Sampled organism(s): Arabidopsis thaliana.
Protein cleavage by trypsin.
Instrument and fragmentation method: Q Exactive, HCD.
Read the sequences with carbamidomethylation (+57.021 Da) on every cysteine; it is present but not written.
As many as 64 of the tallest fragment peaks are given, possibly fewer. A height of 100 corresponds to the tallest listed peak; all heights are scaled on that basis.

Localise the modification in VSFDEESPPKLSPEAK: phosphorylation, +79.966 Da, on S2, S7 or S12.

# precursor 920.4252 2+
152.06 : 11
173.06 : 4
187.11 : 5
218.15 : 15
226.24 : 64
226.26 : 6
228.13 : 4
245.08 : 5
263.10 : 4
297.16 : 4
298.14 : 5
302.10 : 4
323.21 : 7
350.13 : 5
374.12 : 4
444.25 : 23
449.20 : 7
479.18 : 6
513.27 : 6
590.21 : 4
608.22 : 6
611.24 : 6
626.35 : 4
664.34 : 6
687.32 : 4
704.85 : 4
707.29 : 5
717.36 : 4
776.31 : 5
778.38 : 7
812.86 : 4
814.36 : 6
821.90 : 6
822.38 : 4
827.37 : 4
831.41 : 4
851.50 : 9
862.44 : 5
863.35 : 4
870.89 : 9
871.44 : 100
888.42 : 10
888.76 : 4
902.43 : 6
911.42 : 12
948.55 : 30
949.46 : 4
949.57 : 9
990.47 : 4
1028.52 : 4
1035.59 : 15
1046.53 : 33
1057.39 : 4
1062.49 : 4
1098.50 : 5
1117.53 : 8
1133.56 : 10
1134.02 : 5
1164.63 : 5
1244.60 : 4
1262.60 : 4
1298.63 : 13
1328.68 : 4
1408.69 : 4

The peptide is VSFDEESPPKLS[+79.9663]PEAK; the site is S12. Placement on S12 fits y5 at 611.24 and y9 at 1046.53; placement on S7 does not. ion(s): b4 at 449.20, y9 at 1046.53 and y10 at 1133.56 | fits: S12 | does not fit: S2.

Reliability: 99%
Fragment assignments: 218.15 [y2] | 444.25 [y4] | 611.24 [y5] | 1046.53 [y9] | 1133.56 [y10] | 1262.60 [y11] | 827.37 [y14²⁺] | 870.89 [y15²⁺] | 187.11 [b2] | 449.20 [b4] | 707.29 [b6] | 513.27 [y5-H3PO4] | 626.35 [y6-H3PO4] | 851.50 [y8-H3PO4] | 948.55 [y9-H3PO4] | 1028.52 [y9-H2O] | 1035.59 [y10-H3PO4] | 1164.63 [y11-H3PO4] | 1244.60 [y11-H2O] | 687.32 [y12-H2O²⁺] | 1408.69 [y13-H3PO4] | 704.85 [y13-H3PO4²⁺] | 778.38 [y14-H3PO4²⁺] | 821.90 [y15-H3PO4²⁺] | 776.31 [b7-H2O] | 1098.50 [b10-H2O] | 1298.63 [b12-H3PO4] | 871.44 [p-H3PO4²⁺] | 911.42 [p-H2O²⁺] | 245.08 [internal DE] | 263.10 [internal FD] | 298.14 [internal PEA] | 323.21 [internal PPK] | 350.13 [internal SFD] | 374.12 [internal DEE] | 479.18 [internal SFDE]